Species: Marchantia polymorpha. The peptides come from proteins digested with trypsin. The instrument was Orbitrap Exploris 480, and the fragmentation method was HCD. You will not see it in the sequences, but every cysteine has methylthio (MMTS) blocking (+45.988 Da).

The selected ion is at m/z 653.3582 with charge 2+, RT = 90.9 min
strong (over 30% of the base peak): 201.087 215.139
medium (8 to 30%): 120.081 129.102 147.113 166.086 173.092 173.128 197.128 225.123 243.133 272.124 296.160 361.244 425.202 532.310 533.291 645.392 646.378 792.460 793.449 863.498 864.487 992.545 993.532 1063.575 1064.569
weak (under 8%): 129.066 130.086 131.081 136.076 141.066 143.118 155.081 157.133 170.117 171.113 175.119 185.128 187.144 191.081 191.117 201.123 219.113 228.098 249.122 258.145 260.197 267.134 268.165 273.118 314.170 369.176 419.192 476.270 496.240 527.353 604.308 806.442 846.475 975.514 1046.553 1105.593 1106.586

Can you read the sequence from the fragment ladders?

Neutral precursor mass: 1304.702 Da, from m/z 653.3582 at charge 2+.

y series read C-terminus first; origin at water plus a proton (19.018):
y1 147.113: +128.095 = K
y2 260.197: +113.084 = L/I
y3 361.244: +101.047 = T
y5 532.310: +171.066 = tentatively G + N, order unknown
y6 645.392: +113.082 = L/I
y7 792.460: +147.068 = F
y8 863.498: +71.038 = A
y9 992.545: +129.047 = E
y10 1063.575: +71.030 = A
Taking the last y ion from MH+ leaves 242.13 = tentatively E + L/I, or K + N, order unknown

b-ion ladder, read starting at the N-terminus, from a single proton (1.007):
b2 243.133: +242.126 = tentatively E + L/I, or K + N, order unknown
b3 314.170: +71.037 = A

Sequence with mass gaps: <gap 242.126>AEAFL<gap 171.066>TLK. Read L as L or I.

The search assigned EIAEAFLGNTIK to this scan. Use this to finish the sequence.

Gap 242.126 -> EI (242.127)
Gap 171.066 -> GN (171.064)
The peptide's calculated mass is 1304.698 Da.

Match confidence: 90%
Explained peaks: a_2 (215.14) | internal AE (201.09) | b_2 (243.13) | F immonium (120.08) | y_7 (792.46) | y_5 (532.31) | internal AEA (272.12) | y_8 (863.50) | y_3 (361.24) | y_10 (1063.58) | b_3-H2O (296.16) | internal AE-CO (173.09) | y_1 (147.11) | y_6 (645.39) | y_1-H2O (129.10) | b_4-H2O (425.20) | b_2-H2O (225.12) | y_9 (992.55) | b_3 (314.17) | y_1-NH3 (130.09) | y_2 (260.20) | internal IA-CO (157.13) | internal LG-CO (143.12) | internal GNT (273.12) | b_5-H2O (496.24) | internal IA (185.13) | y_9-NH3 (975.51) | y_8-NH3 (846.48) | internal AF (219.11) | internal AEAF (419.19) | internal LG (171.11) | internal AF-CO (191.12) | y_10-NH3 (1046.55)